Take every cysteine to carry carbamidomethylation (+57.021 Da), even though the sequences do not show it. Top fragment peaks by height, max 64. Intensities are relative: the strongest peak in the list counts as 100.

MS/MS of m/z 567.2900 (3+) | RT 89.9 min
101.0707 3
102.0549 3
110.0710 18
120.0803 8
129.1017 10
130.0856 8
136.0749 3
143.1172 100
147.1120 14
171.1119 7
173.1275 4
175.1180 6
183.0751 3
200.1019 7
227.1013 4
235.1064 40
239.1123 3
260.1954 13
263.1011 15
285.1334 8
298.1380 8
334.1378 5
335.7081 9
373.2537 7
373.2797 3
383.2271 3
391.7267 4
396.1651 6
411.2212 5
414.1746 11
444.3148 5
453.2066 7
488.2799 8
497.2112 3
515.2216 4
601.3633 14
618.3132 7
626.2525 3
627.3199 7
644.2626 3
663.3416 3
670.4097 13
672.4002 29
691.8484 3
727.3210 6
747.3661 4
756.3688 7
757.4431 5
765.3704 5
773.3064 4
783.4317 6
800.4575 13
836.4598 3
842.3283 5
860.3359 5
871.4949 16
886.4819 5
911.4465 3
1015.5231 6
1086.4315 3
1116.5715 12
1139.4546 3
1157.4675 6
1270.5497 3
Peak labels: imm. E = 102.0549 | imm. H = 110.0710 | imm. F = 120.0803 | y1-H2O = 129.1017 | y1-NH3 = 130.0856 | a2 = 143.1172 | y1 = 147.1120 | b2 = 171.1119 | internal PE = 227.1013 | internal HT = 239.1123 | y2 = 260.1954 | internal FH = 285.1334 | internal PEA = 298.1380 | y6++ = 335.7081 | y3 = 373.2797 | internal EFH-H2O = 396.1651 | internal PEAI = 411.2212 | internal EFH = 414.1746 | y4 = 444.3148 | internal EFHT = 515.2216 | y11-H2O++ = 618.3132 | y11++ = 627.3199 | y6 = 670.4097 | y12-H2O++ = 691.8484 | y13-H2O++ = 756.3688 | y7 = 757.4431 | y13++ = 765.3704 | y8 = 886.4819 | y9 = 1015.5231 | y10 = 1116.5715
Candidate peptides:
#1 GIEFHTEESPEAIIK - secure
Molecular formula: C76H118N18O26
Error: +1.0 ppm
Explained intensity: 56%
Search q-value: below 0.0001
Observed mass: 1698.848 Da
Likely also present: DFAQAIDVVR, charge 2, m/z 567.30; its peaks: y1 = 175.1180 | b2 = 263.1011 | b3 = 334.1378 | y3 = 373.2537 | y4 = 488.2799 | y5 = 601.3633 | y6 = 672.4002 | y7 = 800.4575 | y8 = 871.4949

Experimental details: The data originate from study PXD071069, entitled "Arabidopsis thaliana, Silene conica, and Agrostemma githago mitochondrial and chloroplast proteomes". Sample conditions: organism: Arabidopsis thaliana; strain: Col-0; material: purified chloroplasts from rosette leaves; time: about 9 weeks after sowing; medium: potting mix, short day (10 h light); extract: PreOmics iST lysis, S-trap tryptic digest. Protease for the digest: trypsin. Fragmentation was carried out by HCD, with Q Exactive HF as the instrument.